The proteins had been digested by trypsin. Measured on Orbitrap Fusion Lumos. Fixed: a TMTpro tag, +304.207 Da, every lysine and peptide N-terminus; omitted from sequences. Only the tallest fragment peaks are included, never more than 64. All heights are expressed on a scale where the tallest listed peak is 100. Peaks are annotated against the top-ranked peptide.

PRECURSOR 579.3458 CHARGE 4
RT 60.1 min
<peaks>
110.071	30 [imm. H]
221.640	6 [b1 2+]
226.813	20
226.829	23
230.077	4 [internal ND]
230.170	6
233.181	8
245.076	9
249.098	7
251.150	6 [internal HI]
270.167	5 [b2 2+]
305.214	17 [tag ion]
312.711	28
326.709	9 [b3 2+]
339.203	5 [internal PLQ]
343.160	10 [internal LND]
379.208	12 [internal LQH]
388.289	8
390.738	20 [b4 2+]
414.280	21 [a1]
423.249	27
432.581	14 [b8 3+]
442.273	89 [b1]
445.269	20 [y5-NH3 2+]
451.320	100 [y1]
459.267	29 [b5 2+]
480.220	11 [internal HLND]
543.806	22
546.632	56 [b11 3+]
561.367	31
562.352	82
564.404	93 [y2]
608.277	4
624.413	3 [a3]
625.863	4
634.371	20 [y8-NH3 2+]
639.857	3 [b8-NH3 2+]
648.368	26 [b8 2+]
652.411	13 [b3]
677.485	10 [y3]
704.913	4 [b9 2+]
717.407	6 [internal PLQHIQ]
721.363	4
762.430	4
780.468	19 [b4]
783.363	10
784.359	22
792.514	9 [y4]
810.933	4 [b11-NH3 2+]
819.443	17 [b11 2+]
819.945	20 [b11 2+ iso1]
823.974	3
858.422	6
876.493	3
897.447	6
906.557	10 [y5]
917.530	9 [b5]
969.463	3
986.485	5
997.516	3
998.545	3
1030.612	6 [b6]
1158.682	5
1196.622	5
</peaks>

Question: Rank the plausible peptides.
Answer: HPLQHIQHLNDILK
Match probability: 0.99
Next best: none